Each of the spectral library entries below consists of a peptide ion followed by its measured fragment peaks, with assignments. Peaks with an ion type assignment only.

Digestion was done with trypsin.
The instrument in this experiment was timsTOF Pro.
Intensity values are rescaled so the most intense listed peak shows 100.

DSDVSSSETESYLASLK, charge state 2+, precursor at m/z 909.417
300.081, 37 (b3-H2O+)
318.093, 41 (b3+)
347.232, 13 (y3+)
389.164, 16 (a4+)
417.155, 67 (b4+)
418.260, 15 (y4+)
486.172, 11 (b5-H2O+)
504.188, 43 (b5+)
506.259, 12 (y9++)
573.209, 27 (b6-H2O+)
660.241, 14 (b7-H2O+)
694.403, 21 (y6+)
890.340, 14 (b9-H2O+)
892.460, 12 (y8-H2O+)
900.414, 22 (p-H2O++)
1011.528, 100 (y9+)
1210.591, 16 (y11-NH3+)
1227.594, 18 (y11+)
1314.615, 19 (y12+)
Est. probability: 0.90

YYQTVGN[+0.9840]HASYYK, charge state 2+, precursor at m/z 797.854
327.130, 23 (b2+)
455.187, 51 (b3+)
473.239, 13 (y3+)
538.221, 13 (b4-H2O+)
556.235, 19 (b4+)
625.781, 14 (y11-H2O++)
626.279, 44 (y11-NH3++)
634.789, 21 (y11++)
638.294, 17 (b5-NH3+)
716.332, 12 (y12++)
768.366, 14 (y6+)
788.840, 23 (p-H2O++)
883.381, 13 (y7+)
922.393, 17 (y8-H2O+)
940.402, 100 (y8+)
1039.493, 12 (y9+)
1140.522, 76 (y10+)
1251.560, 18 (y11-NH3+)
Est. probability: 0.98